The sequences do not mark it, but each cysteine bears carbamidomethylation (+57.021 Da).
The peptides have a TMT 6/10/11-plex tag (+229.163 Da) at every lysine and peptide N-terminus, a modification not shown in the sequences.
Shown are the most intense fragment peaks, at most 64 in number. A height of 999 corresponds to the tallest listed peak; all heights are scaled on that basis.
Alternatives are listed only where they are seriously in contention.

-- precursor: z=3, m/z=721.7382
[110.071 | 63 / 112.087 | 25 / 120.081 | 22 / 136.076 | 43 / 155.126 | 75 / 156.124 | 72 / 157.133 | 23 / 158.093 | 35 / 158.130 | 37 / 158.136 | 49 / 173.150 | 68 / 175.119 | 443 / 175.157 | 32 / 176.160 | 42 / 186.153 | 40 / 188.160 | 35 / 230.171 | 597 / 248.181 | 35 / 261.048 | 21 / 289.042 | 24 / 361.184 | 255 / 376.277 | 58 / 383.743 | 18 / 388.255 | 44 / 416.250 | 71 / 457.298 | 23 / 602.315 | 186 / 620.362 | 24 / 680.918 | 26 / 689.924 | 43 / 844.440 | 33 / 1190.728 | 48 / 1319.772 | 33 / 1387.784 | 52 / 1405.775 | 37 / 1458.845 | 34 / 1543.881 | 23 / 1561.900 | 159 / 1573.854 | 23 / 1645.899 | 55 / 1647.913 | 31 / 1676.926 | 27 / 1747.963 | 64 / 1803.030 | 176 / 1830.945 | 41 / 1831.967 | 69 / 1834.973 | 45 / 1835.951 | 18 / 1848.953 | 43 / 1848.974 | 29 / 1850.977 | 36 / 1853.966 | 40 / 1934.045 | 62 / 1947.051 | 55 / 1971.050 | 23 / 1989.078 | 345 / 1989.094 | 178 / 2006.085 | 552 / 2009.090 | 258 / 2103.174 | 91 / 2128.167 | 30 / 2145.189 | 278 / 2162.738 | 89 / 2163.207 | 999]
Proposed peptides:
* WADLEEKKDADR: 99%
PTMs: only the fixed ones
Molecular formula: C87[13C]12H158N21[15N]3O29
Monoisotopic mass: 2162.1940 Da
Precursor mass error: -0.6 ppm
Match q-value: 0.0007
Protein: YLP motif-containing protein 1 (YLPM1, P49750)
Residues: 2101-2112
Protein's organism: Homo sapiens
Order not shown by the fragments: L4-E5, K7-D9, A10-D11
Ion assignments:
y1	175.119
y3	361.184
y6	1190.728
y7	1319.772
y9	1561.900
y10	1676.926
y11	1747.963
b1	416.250
b3	602.315
b5	844.440
b9	1803.030
b11	1989.094
y1-17	158.093
y9-18	1543.881
a1	388.255
prec	2163.207
R-17 immonium	112.087
cleaved tag	230.171

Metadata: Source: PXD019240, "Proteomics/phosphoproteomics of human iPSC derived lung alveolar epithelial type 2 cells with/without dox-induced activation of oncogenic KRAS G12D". The sample was prepared from Homo sapiens. Recorded for this sample: strain: iPSC line with NKX2-1 GFP and SFTPC tdTomato reporters; material: iPSC-derived alveolar epithelial type 2 cells; genotype: doxycycline-inducible KRAS G12D in AAVS1; extract: whole proteome; tmt mix: doxycycline vs vehicle. Proteins were cut into peptides with trypsin. Which instrument? Q Exactive HF-X. Charge deconvolution was applied to those fragments whose charge was readable.